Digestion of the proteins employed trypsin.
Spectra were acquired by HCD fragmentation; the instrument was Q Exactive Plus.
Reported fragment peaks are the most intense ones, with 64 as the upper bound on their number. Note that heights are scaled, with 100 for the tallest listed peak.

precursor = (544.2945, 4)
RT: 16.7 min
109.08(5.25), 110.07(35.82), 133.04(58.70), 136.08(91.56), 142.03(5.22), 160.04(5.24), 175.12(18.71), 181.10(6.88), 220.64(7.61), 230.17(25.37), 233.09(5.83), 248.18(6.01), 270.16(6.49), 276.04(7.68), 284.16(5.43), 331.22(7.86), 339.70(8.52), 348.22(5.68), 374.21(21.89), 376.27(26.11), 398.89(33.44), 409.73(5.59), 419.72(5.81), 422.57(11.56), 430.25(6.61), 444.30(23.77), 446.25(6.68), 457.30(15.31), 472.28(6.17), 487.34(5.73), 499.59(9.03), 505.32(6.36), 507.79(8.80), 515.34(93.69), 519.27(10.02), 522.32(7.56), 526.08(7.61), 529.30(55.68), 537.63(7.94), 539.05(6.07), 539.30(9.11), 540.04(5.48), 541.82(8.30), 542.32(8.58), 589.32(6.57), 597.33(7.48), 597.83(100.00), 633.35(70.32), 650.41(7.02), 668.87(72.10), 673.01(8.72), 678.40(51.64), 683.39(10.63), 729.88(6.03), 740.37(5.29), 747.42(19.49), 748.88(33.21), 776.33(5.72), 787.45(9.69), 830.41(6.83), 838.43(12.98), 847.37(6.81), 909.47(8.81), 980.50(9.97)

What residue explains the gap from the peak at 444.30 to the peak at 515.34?
Spacing 71.04 -> alanine (A), residue mass 71.04.

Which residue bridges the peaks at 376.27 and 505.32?
The gap comes to 129.05. The residue that fits is glutamate (E), residue mass 129.04.

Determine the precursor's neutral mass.
The m/z less the proton mass (1.00728), all multiplied by 4, is 2173.149 Da.

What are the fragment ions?
110.07: imm H
133.04: imm C(cam)
136.08: imm Y
230.17: intact tag
331.22: b1
376.27: y1
398.89: y8(3+)
422.57: y9(3+)
444.30: b2
446.25: y10(3+)
472.28: y6(2+)
487.34: a3
499.59: y11(3+)
505.32: y2
515.34: b3
529.30: y7(2+)
540.04: precursor-NH3(4+)
589.32: y8-NH3(2+)
597.83: y8(2+)
633.35: y9(2+)
650.41: a4
668.87: y10(2+)
678.40: b4
740.37: y11-NH3(2+)
748.88: y11(2+)
787.45: y5
830.41: y12(2+)
838.43: b5
909.47: b6
980.50: b7

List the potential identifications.
1) [+229.1629]-TLAYC[+57.0215]AAHNRPNAEK[+229.1629] - 0.99